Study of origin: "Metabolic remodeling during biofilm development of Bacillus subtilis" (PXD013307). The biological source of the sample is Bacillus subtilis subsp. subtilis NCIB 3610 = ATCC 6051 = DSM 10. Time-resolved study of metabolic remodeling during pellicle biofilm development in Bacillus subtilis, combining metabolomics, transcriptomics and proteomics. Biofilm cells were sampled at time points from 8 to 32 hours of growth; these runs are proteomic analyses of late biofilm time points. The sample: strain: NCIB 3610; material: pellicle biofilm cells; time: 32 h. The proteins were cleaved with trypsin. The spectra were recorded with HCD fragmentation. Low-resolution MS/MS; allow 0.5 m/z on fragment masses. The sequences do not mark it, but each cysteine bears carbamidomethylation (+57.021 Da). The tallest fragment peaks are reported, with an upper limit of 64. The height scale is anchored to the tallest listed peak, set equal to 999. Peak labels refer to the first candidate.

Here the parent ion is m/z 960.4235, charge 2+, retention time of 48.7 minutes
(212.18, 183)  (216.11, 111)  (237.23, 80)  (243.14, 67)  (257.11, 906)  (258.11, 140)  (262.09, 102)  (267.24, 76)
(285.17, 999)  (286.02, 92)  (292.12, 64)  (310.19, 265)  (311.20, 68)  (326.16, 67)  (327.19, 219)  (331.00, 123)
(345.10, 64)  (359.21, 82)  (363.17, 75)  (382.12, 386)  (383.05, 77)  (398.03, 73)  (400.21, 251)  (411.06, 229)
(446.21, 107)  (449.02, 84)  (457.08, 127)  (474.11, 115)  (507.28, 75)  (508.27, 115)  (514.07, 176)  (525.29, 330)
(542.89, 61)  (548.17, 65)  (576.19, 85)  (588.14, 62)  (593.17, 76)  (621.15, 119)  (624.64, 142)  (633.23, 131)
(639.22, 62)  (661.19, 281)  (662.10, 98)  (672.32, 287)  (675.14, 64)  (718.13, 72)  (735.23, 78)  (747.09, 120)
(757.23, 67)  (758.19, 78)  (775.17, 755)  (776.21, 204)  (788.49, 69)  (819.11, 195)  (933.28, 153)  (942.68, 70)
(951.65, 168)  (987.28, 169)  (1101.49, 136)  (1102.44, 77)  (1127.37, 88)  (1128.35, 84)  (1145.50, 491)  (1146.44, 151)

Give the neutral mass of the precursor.
1918.832 Da. Working: subtract the proton mass 1.00728 from the m/z, then multiply by 2.

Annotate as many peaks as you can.
310.19,y(2) +YK
411.06,y(3) +T
525.29,y(4) +N
672.32,y(5) +F
819.11,y(6) +F
933.28,y(7) +N
1145.50,y(9) +PD
285.17,b(2) +HF
400.21,b(3) +D
457.08,b(4) +G
514.07,b(5) +G
661.19,b(6) +F
775.17,b(7) +N
987.28,b(9) +PD
1101.49,b(10) +N
292.12,y(2)-H2O
507.28,y(4)-H2O
1127.37,y(9)-H2O
267.24,b(2)-H2O
382.12,b(3)-H2O
757.23,b(7)-H2O
758.19,b(7)-NH3
257.11,a(2)
633.23,a(6)
747.09,a(7)
951.65,p-H2O²⁺
383.05,b(3)-H2O M+1
662.10,b(6) M+1
776.21,b(7) M+1
1102.44,b(10) M+1
1146.44,y(9) M+1

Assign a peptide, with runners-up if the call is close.
- HFDGGFNPDNFFNTYK (0.99)

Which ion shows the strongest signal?
The m/z 285.17 peak is b(2), meaning the first 2 residues (HF), charge 1+.